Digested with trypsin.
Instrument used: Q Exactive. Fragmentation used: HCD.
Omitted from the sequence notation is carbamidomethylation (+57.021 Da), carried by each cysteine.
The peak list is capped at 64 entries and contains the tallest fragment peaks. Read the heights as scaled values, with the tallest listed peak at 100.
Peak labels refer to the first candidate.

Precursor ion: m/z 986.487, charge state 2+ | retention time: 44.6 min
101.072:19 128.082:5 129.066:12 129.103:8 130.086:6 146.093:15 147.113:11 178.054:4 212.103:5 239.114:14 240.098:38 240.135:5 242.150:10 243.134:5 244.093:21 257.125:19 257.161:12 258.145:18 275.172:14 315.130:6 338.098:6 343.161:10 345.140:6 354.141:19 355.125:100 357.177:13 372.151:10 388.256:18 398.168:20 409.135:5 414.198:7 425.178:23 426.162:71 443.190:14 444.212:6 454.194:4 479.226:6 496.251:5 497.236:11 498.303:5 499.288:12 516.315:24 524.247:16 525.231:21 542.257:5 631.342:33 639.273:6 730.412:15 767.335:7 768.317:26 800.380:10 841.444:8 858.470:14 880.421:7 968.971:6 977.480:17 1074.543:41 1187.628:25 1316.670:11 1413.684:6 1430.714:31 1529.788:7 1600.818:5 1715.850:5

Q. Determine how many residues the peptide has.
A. It contains 17 residues.

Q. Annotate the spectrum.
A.
mz,ion
101.07,a1
129.10,y1-H2O
130.09,y1-NH3
147.11,y1
239.11,b2-H2O
240.10,b2-NH3
242.15,internal QL
243.13,internal EL
244.09,internal QD
257.13,b2
257.16,y2-H2O
258.15,y2-NH3
275.17,y2
315.13,internal QDA
343.16,internal VNE
345.14,internal SEQ
354.14,b3-H2O
355.13,b3-NH3
357.18,internal NEL
372.15,b3
388.26,y3
414.20,internal QDAV
425.18,b4-H2O
426.16,b4-NH3
443.19,b4
444.21,internal NELS
498.30,y4-H2O
499.29,y4-NH3
516.32,y4
524.25,b5-H2O
525.23,b5-NH3
542.26,b5
631.34,y5
639.27,b6-NH3
730.41,y6
767.34,b7-H2O
768.32,b7-NH3
841.44,y7-NH3
858.47,y7
880.42,b8-H2O
977.48,p-H2O 2+
1074.54,y9
1187.63,y10
1316.67,y11
1413.68,y12-NH3
1430.71,y12
1529.79,y13
1600.82,y14
1715.85,y15

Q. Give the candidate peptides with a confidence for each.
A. {"QQDAVNELSEQVDQLQK": "99%"}

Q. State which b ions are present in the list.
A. b2, b3, b4 and b5.